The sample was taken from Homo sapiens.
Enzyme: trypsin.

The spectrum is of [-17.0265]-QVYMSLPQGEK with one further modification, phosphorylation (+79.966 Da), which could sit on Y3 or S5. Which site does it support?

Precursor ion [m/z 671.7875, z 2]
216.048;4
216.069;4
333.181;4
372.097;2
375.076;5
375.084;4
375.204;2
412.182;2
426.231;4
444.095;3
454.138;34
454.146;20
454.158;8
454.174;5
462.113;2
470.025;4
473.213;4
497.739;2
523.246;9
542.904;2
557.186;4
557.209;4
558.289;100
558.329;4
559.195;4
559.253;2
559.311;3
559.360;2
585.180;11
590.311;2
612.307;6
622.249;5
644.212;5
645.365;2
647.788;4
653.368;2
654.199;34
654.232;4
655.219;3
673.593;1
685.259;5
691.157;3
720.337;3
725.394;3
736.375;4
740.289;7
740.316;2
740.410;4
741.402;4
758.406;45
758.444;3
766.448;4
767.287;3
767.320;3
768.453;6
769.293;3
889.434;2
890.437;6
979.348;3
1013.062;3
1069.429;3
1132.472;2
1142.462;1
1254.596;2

A modification at Y3 accounts for b3 at 454.138, b4 at 585.180 and y7 at 758.406, whereas one at S5 does not. The modification is placed on Y3, which gives [-17.0265]-QVY[+79.9663]MSLPQGEK.

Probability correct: 98%
Assigned peaks:
ion	m/z
y3 +GEK	333.181
y5 +PQ	558.289
y7 +SL	758.406
y9 +Y[+79.9663]M	1132.472
b3 +[-17.0265]-QVY[+79.9663]	454.138
b4 +M	585.180
y6-H2O	653.368
b5-H2O	654.199
b6-H2O	767.287
a4	557.186
internal-Y[+79.9663]M	375.076
internal-PQGE	412.182
internal-Y[+79.9663]MS	462.113